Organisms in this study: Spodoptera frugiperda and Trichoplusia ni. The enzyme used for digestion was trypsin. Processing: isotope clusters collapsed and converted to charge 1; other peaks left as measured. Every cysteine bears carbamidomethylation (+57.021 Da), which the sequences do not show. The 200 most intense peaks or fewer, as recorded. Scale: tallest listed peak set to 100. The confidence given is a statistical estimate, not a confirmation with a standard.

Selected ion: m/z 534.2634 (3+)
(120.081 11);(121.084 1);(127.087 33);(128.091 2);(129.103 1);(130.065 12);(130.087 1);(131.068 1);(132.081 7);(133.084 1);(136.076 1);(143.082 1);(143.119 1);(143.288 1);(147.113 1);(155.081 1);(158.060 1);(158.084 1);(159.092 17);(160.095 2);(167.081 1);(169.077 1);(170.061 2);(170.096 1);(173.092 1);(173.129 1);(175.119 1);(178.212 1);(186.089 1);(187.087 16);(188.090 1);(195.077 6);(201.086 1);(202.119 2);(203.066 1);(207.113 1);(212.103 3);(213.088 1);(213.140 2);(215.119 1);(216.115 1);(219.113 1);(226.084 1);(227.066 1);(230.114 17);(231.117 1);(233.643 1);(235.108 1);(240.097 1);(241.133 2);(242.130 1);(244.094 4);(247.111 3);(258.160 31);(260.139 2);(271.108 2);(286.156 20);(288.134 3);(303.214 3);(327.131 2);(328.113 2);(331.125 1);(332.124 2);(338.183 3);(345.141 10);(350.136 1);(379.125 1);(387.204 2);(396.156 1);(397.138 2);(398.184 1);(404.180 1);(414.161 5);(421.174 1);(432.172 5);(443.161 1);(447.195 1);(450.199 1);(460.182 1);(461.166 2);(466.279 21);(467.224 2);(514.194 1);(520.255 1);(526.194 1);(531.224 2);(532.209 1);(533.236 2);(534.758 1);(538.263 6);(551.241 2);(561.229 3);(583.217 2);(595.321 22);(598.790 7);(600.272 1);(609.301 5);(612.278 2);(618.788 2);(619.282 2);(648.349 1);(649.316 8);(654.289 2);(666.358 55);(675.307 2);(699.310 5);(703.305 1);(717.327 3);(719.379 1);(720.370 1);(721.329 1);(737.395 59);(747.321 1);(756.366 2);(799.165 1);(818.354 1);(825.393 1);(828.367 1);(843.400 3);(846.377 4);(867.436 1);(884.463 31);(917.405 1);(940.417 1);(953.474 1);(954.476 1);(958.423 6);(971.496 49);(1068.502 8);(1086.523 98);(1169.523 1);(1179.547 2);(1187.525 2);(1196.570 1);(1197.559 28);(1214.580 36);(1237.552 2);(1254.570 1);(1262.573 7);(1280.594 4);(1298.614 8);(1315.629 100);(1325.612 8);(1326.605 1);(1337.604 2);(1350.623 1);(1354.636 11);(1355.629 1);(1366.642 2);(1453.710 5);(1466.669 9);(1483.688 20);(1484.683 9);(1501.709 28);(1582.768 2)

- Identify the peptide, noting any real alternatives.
  VWTQDSFAAEYRK
Chance of being right: 0.99

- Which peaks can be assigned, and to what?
  - y1, 147.113
- y2, 303.214
- y3, 466.279
- y3^2+, 233.643
- y4, 595.321
- y5, 666.358
- y6, 737.395
- y7, 884.463
- y8, 971.496
- y9, 1086.523
- y10, 1214.580
- y11, 1315.629
- y12, 1501.709
- b2, 286.156
- b3, 387.204
- b6, 717.327
- y1-H2O, 129.103
- y1-NH3, 130.087
- y5-H2O, 648.349
- y6-H2O, 719.379
- y6-NH3, 720.370
- y7-NH3, 867.436
- y8-NH3, 954.476
- y10-H2O, 1196.570
- y10-NH3, 1197.559
- y10-H2O^2+, 598.790
- y11-NH3, 1298.614
- y11-H2O^2+, 649.316
- y12-H2O, 1483.688
- b5-H2O, 612.278
- b6-H2O, 699.310
- b7-H2O, 846.377
- a2, 258.160
- int. AA, 143.082
- int. AE-CO, 173.092
- int. AE, 201.086
- int. TQ-CO, 202.119
- int. DS, 203.066
- int. SF-CO, 207.113
- int. TQ-H2O, 212.103
- int. FA, 219.113
- int. TQ, 230.114
- int. SF, 235.108
- int. QD, 244.094
- int. WT-CO, 260.139
- int. WT, 288.134
- int. TQD-H2O, 327.131
- int. QDS, 331.125
- int. DSF-H2O, 332.124
- int. TQD, 345.141
- int. DSF, 350.136
- int. DSFA, 421.174
- int. TQDS, 432.172
- int. AEYR, 520.255
- int. WTQD, 531.224
- imm F, 120.081
- imm Y, 136.076
- imm W, 159.092
- imm F M+1, 121.084
- imm W M+1, 160.095
- int. TQ M+1, 231.117
- y12-H2O M+1, 1484.683

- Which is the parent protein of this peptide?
  Rab proteins geranylgeranyltransferase component A (LOC113508531, A0A7E5X2K3, Trichoplusia ni), residues 108 to 120.

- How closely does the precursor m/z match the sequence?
  Calculation gives m/z 534.2633, hence an error of +0.1 ppm.